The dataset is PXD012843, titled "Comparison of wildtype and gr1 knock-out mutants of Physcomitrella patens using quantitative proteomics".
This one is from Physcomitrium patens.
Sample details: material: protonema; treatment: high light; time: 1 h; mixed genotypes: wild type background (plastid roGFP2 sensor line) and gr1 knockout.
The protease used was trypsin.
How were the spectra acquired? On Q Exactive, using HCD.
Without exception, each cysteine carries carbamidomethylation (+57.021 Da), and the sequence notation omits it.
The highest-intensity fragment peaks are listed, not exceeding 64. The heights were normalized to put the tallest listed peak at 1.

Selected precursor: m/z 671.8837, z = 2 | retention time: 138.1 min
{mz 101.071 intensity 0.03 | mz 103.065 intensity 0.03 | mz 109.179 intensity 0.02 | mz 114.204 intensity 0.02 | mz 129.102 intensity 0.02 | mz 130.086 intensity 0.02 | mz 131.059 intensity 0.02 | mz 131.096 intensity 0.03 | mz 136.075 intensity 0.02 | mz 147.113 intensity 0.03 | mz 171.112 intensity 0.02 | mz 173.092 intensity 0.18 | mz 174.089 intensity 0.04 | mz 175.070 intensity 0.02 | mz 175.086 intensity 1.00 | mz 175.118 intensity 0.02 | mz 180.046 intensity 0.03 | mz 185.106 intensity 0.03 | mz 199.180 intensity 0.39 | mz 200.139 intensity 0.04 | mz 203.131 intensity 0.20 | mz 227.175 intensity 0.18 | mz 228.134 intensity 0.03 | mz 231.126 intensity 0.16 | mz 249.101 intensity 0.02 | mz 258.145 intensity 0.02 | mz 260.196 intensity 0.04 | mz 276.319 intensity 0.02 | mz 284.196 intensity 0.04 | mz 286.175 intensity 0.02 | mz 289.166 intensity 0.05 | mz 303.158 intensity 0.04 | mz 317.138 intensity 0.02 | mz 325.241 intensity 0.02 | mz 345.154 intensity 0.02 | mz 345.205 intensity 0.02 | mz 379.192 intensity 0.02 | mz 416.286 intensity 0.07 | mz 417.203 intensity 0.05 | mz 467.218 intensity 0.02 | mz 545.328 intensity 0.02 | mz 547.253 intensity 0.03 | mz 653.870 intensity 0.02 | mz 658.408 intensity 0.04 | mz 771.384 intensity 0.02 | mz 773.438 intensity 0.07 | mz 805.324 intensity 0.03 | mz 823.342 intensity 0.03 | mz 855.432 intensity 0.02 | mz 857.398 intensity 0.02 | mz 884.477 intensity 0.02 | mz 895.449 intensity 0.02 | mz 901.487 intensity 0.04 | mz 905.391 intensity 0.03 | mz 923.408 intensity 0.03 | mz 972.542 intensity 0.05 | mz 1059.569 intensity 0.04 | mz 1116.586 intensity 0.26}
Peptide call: LLGSAQDIEGVIK (99%)
Source protein: Uncharacterized protein (LOC112285932, A0A2K1K6D3)
Protein positions: 1395-1407
Measured neutral mass: 1341.753 Da
Fragment matches: 199.180: a2; 1116.586: y11; 227.175: b2; 416.286: y4; 773.438: y7; 972.542: y9; 901.487: y8; 260.196: y2; 1059.569: y10; 658.408: y6; 284.196: b3; 101.071: immonium Q; 147.113: y1; 129.102: y1-H2O; 130.086: y1-NH3; 258.145: internal LGS; 545.328: y5; 884.477: y8-NH3